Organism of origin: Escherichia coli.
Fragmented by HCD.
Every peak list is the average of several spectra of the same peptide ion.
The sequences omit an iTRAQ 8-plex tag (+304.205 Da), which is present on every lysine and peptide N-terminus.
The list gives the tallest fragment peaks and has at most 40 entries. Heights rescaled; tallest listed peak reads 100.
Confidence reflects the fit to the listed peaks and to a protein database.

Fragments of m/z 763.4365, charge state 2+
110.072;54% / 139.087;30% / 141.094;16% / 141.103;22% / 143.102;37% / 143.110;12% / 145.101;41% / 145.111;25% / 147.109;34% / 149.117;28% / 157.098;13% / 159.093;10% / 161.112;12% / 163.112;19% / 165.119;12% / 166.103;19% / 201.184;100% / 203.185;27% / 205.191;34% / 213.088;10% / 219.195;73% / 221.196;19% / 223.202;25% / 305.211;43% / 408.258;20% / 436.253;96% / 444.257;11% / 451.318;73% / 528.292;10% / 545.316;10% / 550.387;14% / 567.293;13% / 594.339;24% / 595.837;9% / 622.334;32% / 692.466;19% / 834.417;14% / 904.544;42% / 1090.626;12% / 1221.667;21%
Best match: MWPDLQK 0.98
Molecular formula: C56[13C]14H112N16[15N]2O17S
Theoretical neutral mass: 1524.8584 Da
Matched intensity: 35%
Bond coverage: 4 of 6
Source protein: DNA polymerase I (polA, P00582)
Residues: 512-518
Stretches of unproven order: P3-D4, L5-Q6
Peak labels: 159.093 imm(W); 305.211 tag ion; 408.258 a1; 436.253 b1; 444.257 y5-NH3 2+; 451.318 y1; 594.339 a2; 622.334 b2; 692.466 y3; 834.417 b4; 904.544 y5; 1090.626 y6